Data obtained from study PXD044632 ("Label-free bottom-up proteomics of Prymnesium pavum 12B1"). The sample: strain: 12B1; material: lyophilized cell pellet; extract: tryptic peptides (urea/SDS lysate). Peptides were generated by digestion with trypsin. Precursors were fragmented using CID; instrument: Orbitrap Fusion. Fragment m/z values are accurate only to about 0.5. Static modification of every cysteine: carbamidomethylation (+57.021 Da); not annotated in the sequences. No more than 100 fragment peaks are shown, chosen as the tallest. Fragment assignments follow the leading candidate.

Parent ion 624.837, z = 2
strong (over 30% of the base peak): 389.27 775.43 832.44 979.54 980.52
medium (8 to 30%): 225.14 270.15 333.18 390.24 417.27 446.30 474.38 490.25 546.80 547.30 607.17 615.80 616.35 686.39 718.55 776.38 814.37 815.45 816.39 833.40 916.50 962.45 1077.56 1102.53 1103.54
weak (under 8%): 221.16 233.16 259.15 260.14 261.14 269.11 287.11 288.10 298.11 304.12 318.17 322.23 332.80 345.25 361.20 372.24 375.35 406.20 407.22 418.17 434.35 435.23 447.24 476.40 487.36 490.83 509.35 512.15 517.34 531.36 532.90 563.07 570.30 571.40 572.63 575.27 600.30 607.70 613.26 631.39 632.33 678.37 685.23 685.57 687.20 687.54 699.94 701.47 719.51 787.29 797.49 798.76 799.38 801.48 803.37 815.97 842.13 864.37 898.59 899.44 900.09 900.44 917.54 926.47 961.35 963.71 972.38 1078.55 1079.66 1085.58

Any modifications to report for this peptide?
No reportable modification.

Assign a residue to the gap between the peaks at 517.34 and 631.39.
The gap comes to 114.05. The residue that fits is asparagine (N), residue mass 114.04.

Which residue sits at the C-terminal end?
That is lysine (K).

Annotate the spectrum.
y2 +WK 333.18 | y3 +L 446.30 | y4 +A 517.34 | y5 +N 631.39 | y6 +S 718.55 | y7 +G 775.43 | y8 +G 832.44 | y9 +F 979.54 | y9^2 490.25 | y10^2 +I 546.80 | b3 +VGI 270.15 | b4 +F 417.27 | b5 +G 474.38 | b6 +G 531.36 | b9 +SNA 803.37 | b10 +L 916.50 | b11 +W 1102.53 | y8-18 814.37 | y8-17 815.45 | y9-17 962.45 | b7-18 600.30 | b10-18 898.59 | b10-17 899.44 | b11-17 1085.58 | a4 389.27 | parent-18^2 615.80 | b4 13C 418.17 | y3 13C 447.24 | y5 13C 632.33 | y7 13C 776.38 | y8 13C 833.40 | b10 13C 917.54 | y9 13C 980.52 | b11 13C 1103.54

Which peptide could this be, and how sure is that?
VGIFGGSNALWK
How sure: high